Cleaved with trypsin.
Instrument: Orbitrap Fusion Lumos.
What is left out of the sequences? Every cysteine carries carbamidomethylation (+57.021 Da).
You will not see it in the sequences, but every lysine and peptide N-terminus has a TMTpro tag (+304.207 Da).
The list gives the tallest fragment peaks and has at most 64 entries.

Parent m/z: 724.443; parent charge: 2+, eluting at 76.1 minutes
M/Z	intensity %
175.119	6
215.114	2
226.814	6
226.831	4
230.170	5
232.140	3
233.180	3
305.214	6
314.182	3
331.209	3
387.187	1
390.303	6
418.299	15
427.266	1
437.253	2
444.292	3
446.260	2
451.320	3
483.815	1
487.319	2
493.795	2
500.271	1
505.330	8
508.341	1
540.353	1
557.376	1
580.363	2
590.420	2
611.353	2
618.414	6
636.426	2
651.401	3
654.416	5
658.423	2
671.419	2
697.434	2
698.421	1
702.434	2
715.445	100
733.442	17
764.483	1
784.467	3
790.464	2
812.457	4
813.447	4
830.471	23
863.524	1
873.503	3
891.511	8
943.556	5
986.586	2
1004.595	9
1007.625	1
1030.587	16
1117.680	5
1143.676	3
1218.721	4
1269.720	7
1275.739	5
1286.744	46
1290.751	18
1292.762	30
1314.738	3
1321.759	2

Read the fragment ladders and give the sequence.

The precursor, m/z 724.443 with charge state 2+, has neutral mass 1446.871 Da.

Take water plus a proton (19.018) as the start and read the y series from the C-terminus:
y1 175.119: +156.101 = R
y2 232.140: +57.021 = G
y3 331.209: +99.069 = V
y4 444.292: +113.083 = L/I
y5 557.376: +113.084 = L/I
y6 658.423: +101.047 = T
y7 715.445: +57.022 = G
y8 830.471: +115.026 = perhaps D
y9 943.556: +113.085 = L/I
y10 1030.587: +87.031 = S
What is left from the last y ion to MH+: 417.29 = L/I with the terminal +304.21

b series | from N-terminus | start H+ (1.007):
b1 418.299: +417.292 = L/I with the terminal +304.21
b2 505.330: +87.031 = S
b3 618.414: +113.084 = L/I
b4 733.442: +115.028 = perhaps D
b5 790.464: +57.022 = G
b6 891.511: +101.047 = T
b7 1004.595: +113.084 = L/I
b8 1117.680: +113.085 = L/I
Spacing between the final b ion and MH+ minus water: 312.19 = perhaps R + R

The steps fix LSL(115.028 Da)GTLLVGR, where a mass stands for residues that they leave open. Read L as L or I.

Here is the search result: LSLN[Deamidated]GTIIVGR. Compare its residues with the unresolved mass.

115.028 Da is N[Deamidated], whose residues add up to 115.027.
Whole peptide: calculated 1446.873 Da, measured 1446.871.

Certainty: firm
Fragment assignments: 175.119 y1+; 232.140 y2+; 331.209 y3+; 444.292 y4+; 557.376 y5+; 658.423 y6+; 715.445 y7+; 830.471 y8+; 943.556 y9+; 1030.587 y10+; 418.299 b1+; 505.330 b2+; 618.414 b3+; 733.442 b4+; 790.464 b5+; 891.511 b6+; 1004.595 b7+; 1117.680 b8+; 215.114 y2-NH3+; 314.182 y3-NH3+; 427.266 y4-NH3+; 540.353 y5-NH3+; 697.434 y7-H2O+; 698.421 y7-NH3+; 812.457 y8-H2O+; 813.447 y8-NH3+; 487.319 b2-H2O+; 873.503 b6-H2O+; 986.586 b7-H2O+; 390.303 a1+; 590.420 a3+; 387.187 int LN[Deamidated]GT; 305.214 cleaved tag